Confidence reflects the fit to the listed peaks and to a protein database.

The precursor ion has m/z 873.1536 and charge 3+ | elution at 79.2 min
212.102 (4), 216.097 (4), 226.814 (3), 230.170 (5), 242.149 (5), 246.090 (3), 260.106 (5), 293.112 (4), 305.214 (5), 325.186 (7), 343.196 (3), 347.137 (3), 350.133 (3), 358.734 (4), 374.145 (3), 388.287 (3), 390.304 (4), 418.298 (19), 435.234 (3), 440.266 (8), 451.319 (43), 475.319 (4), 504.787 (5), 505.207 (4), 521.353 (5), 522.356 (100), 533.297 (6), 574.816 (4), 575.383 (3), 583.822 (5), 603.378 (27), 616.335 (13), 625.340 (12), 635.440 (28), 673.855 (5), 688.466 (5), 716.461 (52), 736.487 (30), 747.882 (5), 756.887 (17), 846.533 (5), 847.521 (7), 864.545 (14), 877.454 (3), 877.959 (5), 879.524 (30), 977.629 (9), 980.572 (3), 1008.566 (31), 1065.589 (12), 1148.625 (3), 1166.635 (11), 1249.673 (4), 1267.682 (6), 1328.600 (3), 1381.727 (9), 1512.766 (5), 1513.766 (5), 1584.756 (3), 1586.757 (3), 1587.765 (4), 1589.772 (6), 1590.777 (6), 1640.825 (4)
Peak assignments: {"y1": 451.319, "y2": 522.356, "y3": 635.440, "y4": 736.487, "y5": 864.545, "y6": 977.629, "b1": 418.298, "b2": 475.319, "b3": 603.378, "b4": 716.461, "b5": 879.524, "b6": 1008.566, "b7": 1065.589, "b8": 1166.635, "b9": 1267.682, "b10": 1381.727, "b11": 1512.766, "b12": 1640.825, "y5-H2O": 846.533, "y5-NH3": 847.521, "b8-H2O": 1148.625, "b9-H2O": 1249.673, "a1": 390.304, "a3": 575.383, "a4": 688.466, "a6": 980.572, "internal TN": 216.097, "internal QI": 242.149, "internal NM": 246.090, "internal MQ": 260.106, "internal YE": 293.112, "internal LQT-H2O": 325.186, "internal LQT": 343.196, "internal TNM": 347.137, "internal YEG": 350.133, "tag ion": 305.214, "b11 M+1": 1513.766}
Potential peptides:
- [+304.2071]-IGQIYEGTTNMQLQTIAK[+304.2071] (99%)
PTMs: a TMTpro tag on the N-terminus and a TMTpro tag on K18
Error: -2.0 ppm
Source protein: Short/branched chain specific acyl-CoA dehydrogenase, mitochondrial (Bd1973, Q6MLN4)
Residues: 366-383
Protein's organism: Bdellovibrio bacteriovorus
Precursor neutral mass: 2616.439 Da

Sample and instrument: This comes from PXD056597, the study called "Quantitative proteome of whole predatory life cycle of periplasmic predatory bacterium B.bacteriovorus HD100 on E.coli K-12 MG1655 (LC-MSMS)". Source species: Bdellovibrio bacteriovorus HD100. Protease for the digest: trypsin. Which instrument? Orbitrap Fusion Lumos.